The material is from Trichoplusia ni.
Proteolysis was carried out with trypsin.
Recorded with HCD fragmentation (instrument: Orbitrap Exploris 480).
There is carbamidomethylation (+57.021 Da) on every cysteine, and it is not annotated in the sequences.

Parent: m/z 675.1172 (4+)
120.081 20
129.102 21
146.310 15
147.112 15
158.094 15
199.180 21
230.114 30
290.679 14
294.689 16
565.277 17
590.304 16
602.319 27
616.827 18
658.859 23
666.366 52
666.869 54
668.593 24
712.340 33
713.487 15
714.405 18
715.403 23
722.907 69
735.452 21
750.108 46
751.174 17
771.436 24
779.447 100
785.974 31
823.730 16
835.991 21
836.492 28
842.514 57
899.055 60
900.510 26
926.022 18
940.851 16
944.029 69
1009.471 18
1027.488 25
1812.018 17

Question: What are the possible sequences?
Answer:
1. EHIQGFVSELLLVGNYYRRLYK [0.98]

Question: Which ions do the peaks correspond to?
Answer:
mz,ion
779.447,y(12) 2+
722.907,y(11) 2+
944.029,y(15) 2+
666.869,y(10) 2+ isotope
666.366,y(10) 2+
712.340,b(6)
836.492,y(13) 2+ isotope
900.510,y(14) 2+
1027.488,b(9)
835.991,y(13) 2+
129.102,y(1)-H2O
120.081,F immonium
1009.471,b(9)-H2O
616.827,y(9) 2+
565.277,b(5)
147.112,y(1)

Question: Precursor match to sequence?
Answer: The calculated m/z equals 675.1182; accordingly, the error equals -1.5 ppm.

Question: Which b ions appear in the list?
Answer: b5, b6 and b9.